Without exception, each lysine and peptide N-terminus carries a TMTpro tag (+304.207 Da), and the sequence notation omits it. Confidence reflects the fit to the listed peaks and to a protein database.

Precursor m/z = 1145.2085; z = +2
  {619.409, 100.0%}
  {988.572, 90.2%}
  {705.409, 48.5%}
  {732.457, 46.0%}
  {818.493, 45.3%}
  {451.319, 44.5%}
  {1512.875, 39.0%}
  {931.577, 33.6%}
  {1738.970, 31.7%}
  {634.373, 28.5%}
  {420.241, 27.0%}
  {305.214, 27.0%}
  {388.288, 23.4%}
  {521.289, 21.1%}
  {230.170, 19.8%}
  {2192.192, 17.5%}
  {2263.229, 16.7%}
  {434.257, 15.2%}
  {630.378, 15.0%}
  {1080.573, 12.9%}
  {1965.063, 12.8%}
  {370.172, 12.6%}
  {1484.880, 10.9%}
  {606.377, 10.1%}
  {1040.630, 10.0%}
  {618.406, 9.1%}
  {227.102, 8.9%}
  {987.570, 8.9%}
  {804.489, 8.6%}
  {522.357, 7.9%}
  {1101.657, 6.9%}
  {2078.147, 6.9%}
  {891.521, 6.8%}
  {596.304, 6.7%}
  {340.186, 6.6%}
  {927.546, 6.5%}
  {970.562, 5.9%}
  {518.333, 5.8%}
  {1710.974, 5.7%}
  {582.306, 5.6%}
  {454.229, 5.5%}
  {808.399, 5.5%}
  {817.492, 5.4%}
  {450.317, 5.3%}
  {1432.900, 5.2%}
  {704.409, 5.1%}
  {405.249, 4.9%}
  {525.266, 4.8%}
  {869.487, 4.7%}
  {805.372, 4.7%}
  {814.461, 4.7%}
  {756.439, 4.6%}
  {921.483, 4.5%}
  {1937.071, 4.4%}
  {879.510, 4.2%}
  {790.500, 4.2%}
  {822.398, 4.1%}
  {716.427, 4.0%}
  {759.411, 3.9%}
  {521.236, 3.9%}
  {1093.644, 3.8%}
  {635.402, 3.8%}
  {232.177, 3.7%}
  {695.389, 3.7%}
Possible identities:
  EPVPSILPPPLIPPSK, probability 0.90
Mass error: +0.9 ppm; Intensity explained: 18%; Bond coverage: 8 of 15; Taxon: Mus musculus
Ions assigned: 305.214 is intact tag, 434.257 is b1, 451.319 is y1, 630.378 is b3, 635.402 is y3, 732.457 is y4, 814.461 is b5, 927.546 is b6, 1040.630 is b7

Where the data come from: Sampled organism(s): Mus musculus. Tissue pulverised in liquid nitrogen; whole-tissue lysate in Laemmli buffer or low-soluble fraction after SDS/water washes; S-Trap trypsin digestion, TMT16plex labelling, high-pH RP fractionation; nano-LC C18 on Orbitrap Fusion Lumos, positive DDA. The sample: strain: C57BL/6J; genotype: wild type; mixed in run: ages 6, 15, 24 and 30 months. The digesting enzyme was trypsin. Note that the instrument was Orbitrap Fusion Lumos.